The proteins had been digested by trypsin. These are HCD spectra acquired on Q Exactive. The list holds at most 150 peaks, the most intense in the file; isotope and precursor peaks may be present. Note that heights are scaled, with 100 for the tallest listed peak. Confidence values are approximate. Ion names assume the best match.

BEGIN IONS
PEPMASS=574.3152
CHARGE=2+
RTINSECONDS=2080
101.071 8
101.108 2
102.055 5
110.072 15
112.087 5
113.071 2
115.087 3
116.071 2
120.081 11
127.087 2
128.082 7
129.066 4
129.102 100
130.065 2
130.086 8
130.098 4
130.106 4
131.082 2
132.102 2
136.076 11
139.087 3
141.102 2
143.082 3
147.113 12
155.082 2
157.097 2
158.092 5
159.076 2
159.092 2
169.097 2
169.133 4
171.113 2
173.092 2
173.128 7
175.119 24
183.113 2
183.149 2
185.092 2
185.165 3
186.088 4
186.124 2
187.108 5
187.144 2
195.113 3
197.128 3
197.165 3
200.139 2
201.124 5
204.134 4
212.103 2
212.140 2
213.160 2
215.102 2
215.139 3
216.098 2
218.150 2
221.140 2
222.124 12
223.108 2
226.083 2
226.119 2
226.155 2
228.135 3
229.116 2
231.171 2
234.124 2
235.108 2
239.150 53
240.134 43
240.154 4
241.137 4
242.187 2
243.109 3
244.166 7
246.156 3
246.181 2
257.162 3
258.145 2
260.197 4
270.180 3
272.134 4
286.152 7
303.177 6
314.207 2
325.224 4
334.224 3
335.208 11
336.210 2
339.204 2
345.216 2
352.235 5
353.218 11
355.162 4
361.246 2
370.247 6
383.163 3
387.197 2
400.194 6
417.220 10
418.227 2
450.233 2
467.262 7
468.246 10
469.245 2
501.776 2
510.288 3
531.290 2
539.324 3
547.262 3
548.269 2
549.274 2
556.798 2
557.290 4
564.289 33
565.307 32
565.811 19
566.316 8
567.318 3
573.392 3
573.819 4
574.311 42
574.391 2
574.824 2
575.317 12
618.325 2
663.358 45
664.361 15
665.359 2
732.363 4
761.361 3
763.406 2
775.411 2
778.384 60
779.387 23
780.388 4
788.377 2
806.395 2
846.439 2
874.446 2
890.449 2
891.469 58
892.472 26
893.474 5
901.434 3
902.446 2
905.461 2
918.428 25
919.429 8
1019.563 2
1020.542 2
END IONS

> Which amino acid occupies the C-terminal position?
The residue is arginine (R).

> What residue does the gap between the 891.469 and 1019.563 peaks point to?
Peak-to-peak difference 128.094; matches lysine (K), residue mass 128.095.

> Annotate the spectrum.
y1 +R (175.119), y2 +Q (303.177), y3 +N (417.220), y4 +F (564.289), y5 +V (663.358), y6 +D (778.384), y7 +I (891.469), y8 +K (1019.563), y8^2 (510.288), b2 +QK (257.162), b3 +I (370.247), y1-17 (158.092), y2-17 (286.152), y3-17 (400.194), y4-17 (547.262), y6-17 (761.361), y7-17 (874.446), y8-17^2 (501.776), b2-18 (239.150), b2-17 (240.134), b3-18 (352.235), b3-17 (353.218), b4-18 (467.262), b4-17 (468.246), a1 (101.071), p-18^2 (565.307), p^2 (574.311), internal-DV-28 (187.108), internal-DV (215.102), internal-KI (242.187), internal-NQ (243.109), imm K (101.108), imm R-17 (112.087), imm F (120.081), b2-18+i (240.154), b2-17+i (241.137), y3+i (418.227), b4-17+i (469.245), y4-17+i (548.269), p-18^2+i (565.811), p-18^2+2i (566.316), y5+i (664.361), y5+2i (665.359), y6+i (779.387), y6+2i (780.388), y7+i (892.472), y7+2i (893.474)

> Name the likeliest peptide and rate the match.
QKIDVFNQR
Chance of being right: 99%

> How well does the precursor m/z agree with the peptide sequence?
The error is +1.1 ppm relative to the theoretical m/z of 574.3146.